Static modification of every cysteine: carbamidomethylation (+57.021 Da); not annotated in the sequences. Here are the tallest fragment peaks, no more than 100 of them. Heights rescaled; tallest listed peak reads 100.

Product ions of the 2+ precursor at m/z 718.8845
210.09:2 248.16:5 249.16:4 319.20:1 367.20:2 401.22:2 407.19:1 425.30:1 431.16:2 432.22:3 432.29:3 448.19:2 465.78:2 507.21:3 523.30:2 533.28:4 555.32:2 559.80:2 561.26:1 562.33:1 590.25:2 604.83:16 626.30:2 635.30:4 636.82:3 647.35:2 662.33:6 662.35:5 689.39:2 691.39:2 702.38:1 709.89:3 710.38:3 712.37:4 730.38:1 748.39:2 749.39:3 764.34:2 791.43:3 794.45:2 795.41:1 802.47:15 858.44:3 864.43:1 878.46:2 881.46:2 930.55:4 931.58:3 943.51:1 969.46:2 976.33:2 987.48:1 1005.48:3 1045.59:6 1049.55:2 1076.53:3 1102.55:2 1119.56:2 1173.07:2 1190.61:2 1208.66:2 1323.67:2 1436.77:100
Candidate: LDYDKIQEIATK
Assignment confidence: 0.99
PTMs: none
Chemical formula: C64H105N15O22
Precursor error: -1.0 ppm
Cleavages seen: 9 of 11
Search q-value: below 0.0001
Annotated peaks: 248.16 is y2, 319.20 is y3, 689.39 is y6, 802.47 is y7, 930.55 is y8, 465.78 is y8^2+, 1045.59 is y9, 523.30 is y9^2+, 1208.66 is y10, 604.83 is y10^2+, 1323.67 is y11, 662.33 is y11^2+, 507.21 is b4, 635.30 is b5, 748.39 is b6, 1005.48 is b8, 559.80 is b9^2+, 730.38 is b6-H2O, 858.44 is b7-H2O, 987.48 is b8-H2O, 636.82 is b11-H2O^2+, 709.89 is precursor-H2O^2+, 710.38 is precursor-NH3^2+, 1436.77 is precursor, 407.19 is int YDK

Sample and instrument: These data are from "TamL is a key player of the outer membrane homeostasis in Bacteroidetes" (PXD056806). Sample from Flavobacterium johnsoniae. Sample details: medium: CYE medium. The protease here was trypsin. Instrument: timsTOF Pro.